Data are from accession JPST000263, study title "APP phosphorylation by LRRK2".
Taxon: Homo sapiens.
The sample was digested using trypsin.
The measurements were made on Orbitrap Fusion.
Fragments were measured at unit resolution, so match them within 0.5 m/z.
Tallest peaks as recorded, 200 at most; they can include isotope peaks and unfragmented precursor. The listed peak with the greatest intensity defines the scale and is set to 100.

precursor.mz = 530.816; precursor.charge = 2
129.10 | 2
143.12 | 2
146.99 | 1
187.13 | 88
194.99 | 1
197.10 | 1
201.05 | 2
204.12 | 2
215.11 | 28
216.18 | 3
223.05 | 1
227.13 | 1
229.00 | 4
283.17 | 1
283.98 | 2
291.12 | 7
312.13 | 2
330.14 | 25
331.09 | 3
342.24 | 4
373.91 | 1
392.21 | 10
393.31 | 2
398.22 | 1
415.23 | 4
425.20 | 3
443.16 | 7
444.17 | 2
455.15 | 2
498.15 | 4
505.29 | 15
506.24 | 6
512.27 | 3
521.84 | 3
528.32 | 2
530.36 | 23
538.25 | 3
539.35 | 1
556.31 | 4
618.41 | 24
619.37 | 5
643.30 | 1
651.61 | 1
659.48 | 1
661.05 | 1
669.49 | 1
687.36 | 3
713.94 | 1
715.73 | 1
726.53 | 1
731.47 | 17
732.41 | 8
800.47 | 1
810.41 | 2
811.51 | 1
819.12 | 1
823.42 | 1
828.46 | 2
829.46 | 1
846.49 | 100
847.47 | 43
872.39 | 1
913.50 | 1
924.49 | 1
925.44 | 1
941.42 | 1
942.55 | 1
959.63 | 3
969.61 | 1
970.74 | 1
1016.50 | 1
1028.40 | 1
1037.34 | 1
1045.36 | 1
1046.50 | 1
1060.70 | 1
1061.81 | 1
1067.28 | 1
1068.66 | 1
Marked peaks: y2 (204.12); y3 (291.12); y4 (392.21); y5 (505.29); y6 (618.41); y7 (731.47); y8 (846.49); y9 (959.63); b2 (215.11); b3 (330.14); b4 (443.16); b5 (556.31); y8-H2O (828.46); b3-H2O (312.13); b4-H2O (425.20); b5-H2O (538.25); a2 (187.13); a4 (415.23); a5 (528.32); precursor-H2O^2 (521.84); y4 13C (393.31); b4 13C (444.17); y5 13C (506.24); b5-H2O 13C (539.35); y6 13C (619.37); y7 13C (732.41); y8 13C (847.47)
First choice: TLDLLLTSGK - 0.99
Mods: none
Molecular formula: C47H85N11O16
Calculated mass: 1059.6176 Da
Intensity explained: 83%
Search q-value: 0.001
From protein: Leucine-rich repeat serine/threonine-protein kinase 2 (LRRK2, Q5S007)
Protein's organism: Homo sapiens
Precursor neutral mass: 1059.617 Da